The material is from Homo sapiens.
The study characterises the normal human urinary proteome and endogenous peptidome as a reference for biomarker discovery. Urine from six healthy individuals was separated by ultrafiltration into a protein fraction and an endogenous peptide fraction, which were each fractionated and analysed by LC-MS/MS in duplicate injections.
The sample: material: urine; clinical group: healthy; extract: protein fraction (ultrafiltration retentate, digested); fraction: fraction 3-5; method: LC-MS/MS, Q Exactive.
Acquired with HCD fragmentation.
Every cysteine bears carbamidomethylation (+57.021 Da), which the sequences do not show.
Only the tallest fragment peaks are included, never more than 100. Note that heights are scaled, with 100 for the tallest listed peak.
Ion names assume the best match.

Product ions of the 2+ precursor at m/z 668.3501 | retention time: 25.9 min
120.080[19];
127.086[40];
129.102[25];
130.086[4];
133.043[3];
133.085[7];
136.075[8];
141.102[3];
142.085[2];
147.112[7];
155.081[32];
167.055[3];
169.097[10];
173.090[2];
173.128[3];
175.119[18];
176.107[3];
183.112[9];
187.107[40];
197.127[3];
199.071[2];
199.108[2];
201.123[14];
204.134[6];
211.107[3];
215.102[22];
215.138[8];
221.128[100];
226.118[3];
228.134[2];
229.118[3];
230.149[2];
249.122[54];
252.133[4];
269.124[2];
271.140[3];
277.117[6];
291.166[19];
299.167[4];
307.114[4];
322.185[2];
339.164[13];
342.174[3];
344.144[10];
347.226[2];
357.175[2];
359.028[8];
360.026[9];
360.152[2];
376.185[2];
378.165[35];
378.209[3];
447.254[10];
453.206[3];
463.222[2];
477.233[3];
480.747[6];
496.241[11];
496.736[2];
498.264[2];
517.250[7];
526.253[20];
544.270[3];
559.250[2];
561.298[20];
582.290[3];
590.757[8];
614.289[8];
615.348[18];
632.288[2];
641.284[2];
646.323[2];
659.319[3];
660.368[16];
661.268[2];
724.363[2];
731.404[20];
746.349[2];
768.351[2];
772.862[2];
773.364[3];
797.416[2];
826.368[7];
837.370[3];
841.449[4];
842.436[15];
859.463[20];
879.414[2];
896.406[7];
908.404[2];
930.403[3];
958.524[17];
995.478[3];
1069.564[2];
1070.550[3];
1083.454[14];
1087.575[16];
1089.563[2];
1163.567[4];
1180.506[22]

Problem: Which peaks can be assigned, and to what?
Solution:
120.080: imm. F
129.102: y1-18
130.086: y1-17
147.112: y1
187.107: y2-17
201.123: internal EV-28
204.134: y2
211.107: internal EV-18
221.128: a2
228.134: internal VQ
229.118: internal EV
249.122: b2
271.140: internal VNG
277.117: internal FE
291.166: y3
339.164: internal EVQ-18
342.174: internal AVNG
357.175: internal EVQ
360.152: b3-18
376.185: internal FEV
378.165: b3
447.254: y5
477.233: b4
544.270: y6-17
561.298: y6
660.368: y7
731.404: y8
841.449: y9-18
842.436: y9-17
859.463: y9
958.524: y10
1069.564: y11-18
1070.550: y11-17
1087.575: y11

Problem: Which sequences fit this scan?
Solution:
#1 TFEVQAVNGVSGK (99%)

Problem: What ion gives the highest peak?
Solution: mz=221.128; ion=a2; description=the first 2 residues (TF), charge 1+, minus CO

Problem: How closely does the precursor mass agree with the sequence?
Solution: The theoretical m/z is 668.3488, which gives an error of +2.0 ppm.